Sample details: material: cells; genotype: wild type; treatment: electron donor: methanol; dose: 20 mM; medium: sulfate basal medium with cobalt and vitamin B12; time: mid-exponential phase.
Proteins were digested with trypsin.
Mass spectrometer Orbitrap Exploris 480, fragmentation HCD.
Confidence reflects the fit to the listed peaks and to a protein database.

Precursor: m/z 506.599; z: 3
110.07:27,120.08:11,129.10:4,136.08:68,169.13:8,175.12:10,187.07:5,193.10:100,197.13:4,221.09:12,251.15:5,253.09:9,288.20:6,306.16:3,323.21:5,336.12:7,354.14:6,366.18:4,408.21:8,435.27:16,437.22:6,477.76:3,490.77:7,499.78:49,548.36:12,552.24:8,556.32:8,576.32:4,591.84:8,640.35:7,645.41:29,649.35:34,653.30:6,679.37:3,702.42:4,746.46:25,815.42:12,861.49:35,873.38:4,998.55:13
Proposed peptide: GYDALHN[Deamidated]TPLFIR [secure, 99%]
Elemental formula: C70H104N18O20; Matched intensity: 89%; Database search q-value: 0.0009; Protein: 4Fe-4S dicluster domain-containing protein (C3Y92_00575, A0A4V0YQC4); Protein positions: 27-39; Residues the ladder does not order: G1-Y2
Ions assigned: 110.07 = Imm-H, 120.08 = Imm-F, 136.08 = Imm-Y, 175.12 = y1, 187.07 = DA internal, 193.10 = a2, 221.09 = b2, 251.15 = LH internal, 253.09 = HN[Deamidated] internal, 288.20 = y2, 323.21 = y5++, 336.12 = b3, 354.14 = HN[Deamidated]T internal, 366.18 = LHN[Deamidated] internal, 435.27 = y3, 437.22 = DALH internal, 490.77 = y8-H2O++, 499.78 = y8++, 548.36 = y4, 556.32 = y9++, 591.84 = y10++, 640.35 = y11-H2O++, 645.41 = y5, 649.35 = y11++, 746.46 = y6, 861.49 = y7, 873.38 = b8, 998.55 = y8